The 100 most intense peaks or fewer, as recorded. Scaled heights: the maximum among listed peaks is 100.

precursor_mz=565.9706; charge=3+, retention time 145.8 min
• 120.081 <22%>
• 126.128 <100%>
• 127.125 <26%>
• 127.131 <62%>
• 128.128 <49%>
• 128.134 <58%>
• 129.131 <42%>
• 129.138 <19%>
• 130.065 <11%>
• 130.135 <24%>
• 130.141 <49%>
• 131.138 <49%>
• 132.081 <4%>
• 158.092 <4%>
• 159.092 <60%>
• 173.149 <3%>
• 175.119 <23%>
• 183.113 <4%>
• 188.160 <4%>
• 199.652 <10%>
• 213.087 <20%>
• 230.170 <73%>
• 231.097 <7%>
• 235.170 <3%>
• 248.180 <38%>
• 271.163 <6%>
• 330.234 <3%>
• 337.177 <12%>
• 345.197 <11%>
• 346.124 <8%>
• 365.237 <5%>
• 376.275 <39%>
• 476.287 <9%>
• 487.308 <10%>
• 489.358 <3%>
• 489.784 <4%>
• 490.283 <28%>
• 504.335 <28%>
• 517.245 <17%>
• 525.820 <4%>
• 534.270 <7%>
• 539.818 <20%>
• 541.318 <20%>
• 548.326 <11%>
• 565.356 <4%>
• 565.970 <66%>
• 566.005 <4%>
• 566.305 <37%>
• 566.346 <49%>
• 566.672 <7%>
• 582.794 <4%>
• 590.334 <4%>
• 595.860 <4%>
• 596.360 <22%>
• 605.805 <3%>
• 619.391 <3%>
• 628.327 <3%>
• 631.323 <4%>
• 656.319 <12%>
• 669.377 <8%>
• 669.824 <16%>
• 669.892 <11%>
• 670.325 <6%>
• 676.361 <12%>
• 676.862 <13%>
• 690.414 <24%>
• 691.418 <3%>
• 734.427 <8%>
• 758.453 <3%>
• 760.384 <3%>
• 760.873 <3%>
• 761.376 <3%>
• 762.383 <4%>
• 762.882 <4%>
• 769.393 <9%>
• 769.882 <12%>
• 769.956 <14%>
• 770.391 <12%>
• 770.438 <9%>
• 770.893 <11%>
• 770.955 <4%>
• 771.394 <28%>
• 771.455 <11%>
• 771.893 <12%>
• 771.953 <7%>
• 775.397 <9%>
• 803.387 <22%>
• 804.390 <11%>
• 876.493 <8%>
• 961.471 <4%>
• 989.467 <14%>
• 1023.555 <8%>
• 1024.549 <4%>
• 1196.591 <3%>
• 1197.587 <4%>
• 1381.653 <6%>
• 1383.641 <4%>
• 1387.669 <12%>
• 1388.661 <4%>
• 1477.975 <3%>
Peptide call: (tmt)-DGDRFWWQK(tmt)
Match confidence: firm, 99%
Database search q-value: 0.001; Species: Homo sapiens; Precursor neutral mass: 1694.890 Da
Peaks accounted for:
  120.081 imm. F
  126.128 reporter ion
  127.125 reporter ion
  127.131 reporter ion
  128.128 reporter ion
  128.134 reporter ion
  129.131 reporter ion
  129.138 reporter ion
  130.135 reporter ion
  130.141 reporter ion
  131.138 reporter ion
  159.092 imm. W
  230.170 cleaved tag
  337.177 b4^2
  345.197 b1
  376.275 y1
  487.308 y2-17
  504.335 y2
  517.245 b3
  565.970 p^3
  566.305 p^3+i
  590.334 y6^2
  656.319 b4-17
  676.361 y8^2
  676.862 y8^2+i
  690.414 y3
  691.418 y3+i
  803.387 b5-17
  804.390 b5-17+i
  876.493 y4
  989.467 b6-17
  1023.555 y5
  1024.549 y5+i

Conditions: Organism: Homo sapiens. Experimental condition: material: lung tissue; clinical group: never-smoker lung adenocarcinoma without EGFR or ALK alteration; extract: tryptic peptides, high-pH reversed-phase fraction, global proteome; fraction: 10. Digestion protease: trypsin. Fragmentation by HCD; spectra measured on Q Exactive.